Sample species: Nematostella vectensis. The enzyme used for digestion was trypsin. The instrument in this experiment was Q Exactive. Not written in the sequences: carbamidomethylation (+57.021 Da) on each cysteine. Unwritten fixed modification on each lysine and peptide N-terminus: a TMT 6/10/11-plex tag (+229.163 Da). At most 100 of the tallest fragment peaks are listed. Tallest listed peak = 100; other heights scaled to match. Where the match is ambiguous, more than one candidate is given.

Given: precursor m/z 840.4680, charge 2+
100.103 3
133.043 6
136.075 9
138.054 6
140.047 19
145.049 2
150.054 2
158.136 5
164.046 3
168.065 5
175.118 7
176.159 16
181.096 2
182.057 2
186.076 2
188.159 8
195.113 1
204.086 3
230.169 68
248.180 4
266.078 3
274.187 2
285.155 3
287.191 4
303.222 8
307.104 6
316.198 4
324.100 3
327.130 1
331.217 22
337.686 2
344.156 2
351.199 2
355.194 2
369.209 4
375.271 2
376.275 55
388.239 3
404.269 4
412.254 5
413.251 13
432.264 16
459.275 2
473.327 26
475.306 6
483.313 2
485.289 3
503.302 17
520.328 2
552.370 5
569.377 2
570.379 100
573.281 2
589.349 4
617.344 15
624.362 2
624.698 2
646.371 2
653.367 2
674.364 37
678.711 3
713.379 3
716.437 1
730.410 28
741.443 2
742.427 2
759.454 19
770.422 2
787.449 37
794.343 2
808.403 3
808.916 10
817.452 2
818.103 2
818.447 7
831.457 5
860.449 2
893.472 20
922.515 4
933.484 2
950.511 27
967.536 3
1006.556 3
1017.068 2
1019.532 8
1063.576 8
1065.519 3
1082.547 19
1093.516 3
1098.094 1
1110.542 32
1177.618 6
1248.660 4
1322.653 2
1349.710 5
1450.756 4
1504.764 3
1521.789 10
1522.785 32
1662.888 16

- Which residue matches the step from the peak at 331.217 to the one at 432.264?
  A gap of 101.047 fits threonine (T), residue mass 101.048.

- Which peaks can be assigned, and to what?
  376.275 -> y_1; 473.327 -> y_2; 570.379 -> y_3; 730.410 -> y_4; 893.472 -> y_5; 1006.556 -> y_6; 1063.576 -> y_7; 1177.618 -> y_8; 1248.660 -> y_9; 1349.710 -> y_10; 331.217 -> b_1; 432.264 -> b_2; 503.302 -> b_3; 617.344 -> b_4; 674.364 -> b_5; 787.449 -> b_6; 950.511 -> b_7; 1110.542 -> b_8; 552.370 -> y_3-18; 713.379 -> y_4-17; 485.289 -> b_3-18; 770.422 -> b_6-17; 933.484 -> b_7-17; 1093.516 -> b_8-17; 303.222 -> a_1; 404.269 -> a_2; 475.306 -> a_3; 589.349 -> a_4; 646.371 -> a_5; 759.454 -> a_6; 922.515 -> a_7; 1082.547 -> a_8; 831.457 -> parent-18^2+; 195.113 -> internal PP; 285.155 -> internal NGI; 324.100 -> internal YC; 344.156 -> internal TANG; 133.043 -> imm(C(cam)); 136.075 -> imm(Y); 230.169 -> tag ion

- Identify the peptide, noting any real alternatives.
  TTANGIYCPPK (strong)